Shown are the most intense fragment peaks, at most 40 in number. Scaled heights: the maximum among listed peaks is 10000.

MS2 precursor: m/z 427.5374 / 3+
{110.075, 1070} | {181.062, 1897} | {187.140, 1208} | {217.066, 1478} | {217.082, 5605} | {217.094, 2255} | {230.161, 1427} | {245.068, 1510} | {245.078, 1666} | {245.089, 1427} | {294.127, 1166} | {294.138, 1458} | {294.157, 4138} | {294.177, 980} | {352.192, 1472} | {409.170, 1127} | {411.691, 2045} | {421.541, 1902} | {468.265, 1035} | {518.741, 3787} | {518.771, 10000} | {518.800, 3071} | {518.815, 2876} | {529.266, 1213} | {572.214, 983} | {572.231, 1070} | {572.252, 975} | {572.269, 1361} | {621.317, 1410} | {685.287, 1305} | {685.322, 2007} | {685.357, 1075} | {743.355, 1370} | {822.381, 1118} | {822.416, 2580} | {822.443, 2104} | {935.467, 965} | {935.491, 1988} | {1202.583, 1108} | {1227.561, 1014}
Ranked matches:
1) DETIHIYDM[+15.9949]K	99%
Modified residues: oxidation on M9 | Elemental formula: C55H85N13O20S | Monoisotopic mass: 1279.5755 Da | Precursor error: +11.6 ppm | Explained intensity: 44% | Bonds covered: 7 of 9 | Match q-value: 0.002
Explained peaks: a2 (217.082), b2 (245.078), y2 (294.157), int TIH (352.192), y3 (409.170), y6^2+ (411.691), prec-18^3+ (421.541), y8^2+ (518.771), y4 (572.231), y5-64 (621.317), y5 (685.322), y6 (822.381), y7 (935.467)

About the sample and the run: Experimental condition: run type: fraction series; organism: Homo sapiens; strain: HEK293T; material: cells; extract: TrypN digest, SCX salt gradient fractionation; fraction: SCX fraction 29. The proteins underwent trypsin digestion. Recorded on Orbitrap Fusion Lumos.